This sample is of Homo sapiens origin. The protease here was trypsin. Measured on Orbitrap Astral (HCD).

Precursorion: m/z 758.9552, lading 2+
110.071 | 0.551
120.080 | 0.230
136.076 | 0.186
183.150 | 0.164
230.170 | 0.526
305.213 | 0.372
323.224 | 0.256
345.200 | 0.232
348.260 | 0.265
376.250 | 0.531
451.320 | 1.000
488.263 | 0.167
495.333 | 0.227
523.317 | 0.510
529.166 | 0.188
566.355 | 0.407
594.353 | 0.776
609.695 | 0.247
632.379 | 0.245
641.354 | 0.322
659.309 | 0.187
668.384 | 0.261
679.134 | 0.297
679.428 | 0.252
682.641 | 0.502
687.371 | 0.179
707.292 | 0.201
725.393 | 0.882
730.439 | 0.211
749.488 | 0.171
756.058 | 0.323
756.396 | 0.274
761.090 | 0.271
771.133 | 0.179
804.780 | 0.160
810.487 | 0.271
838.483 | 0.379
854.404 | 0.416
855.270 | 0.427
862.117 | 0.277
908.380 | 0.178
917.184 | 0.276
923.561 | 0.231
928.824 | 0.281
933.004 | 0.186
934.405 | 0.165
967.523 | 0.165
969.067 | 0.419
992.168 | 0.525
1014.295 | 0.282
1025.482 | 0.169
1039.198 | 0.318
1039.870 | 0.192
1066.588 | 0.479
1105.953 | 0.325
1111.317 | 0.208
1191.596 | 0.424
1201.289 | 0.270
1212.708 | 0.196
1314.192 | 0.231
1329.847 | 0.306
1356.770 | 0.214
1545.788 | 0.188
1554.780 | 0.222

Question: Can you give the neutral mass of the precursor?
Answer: (m/z − 1.00728) × 2 = 1515.896 Da.

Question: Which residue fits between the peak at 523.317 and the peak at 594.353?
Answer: Delta = 71.036; match: alanine (A) (residue mass 71.037).

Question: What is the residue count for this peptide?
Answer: It has 8 residues.

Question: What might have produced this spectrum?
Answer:
  (+304.21)-AFAMIIDK(+304.21), 0.99

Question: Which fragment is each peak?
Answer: 451.320 y1+ | 725.393 b4+ | 594.353 b3+ | 376.250 b1+ | 523.317 b2+ | 1066.588 b7+ | 566.355 y2+ | 838.483 b5+ | 305.213 whole tag | 810.487 a5+ | 348.260 a1+ | 679.428 y3+ | 923.561 y5+ | 120.080 imm F | 495.333 a2+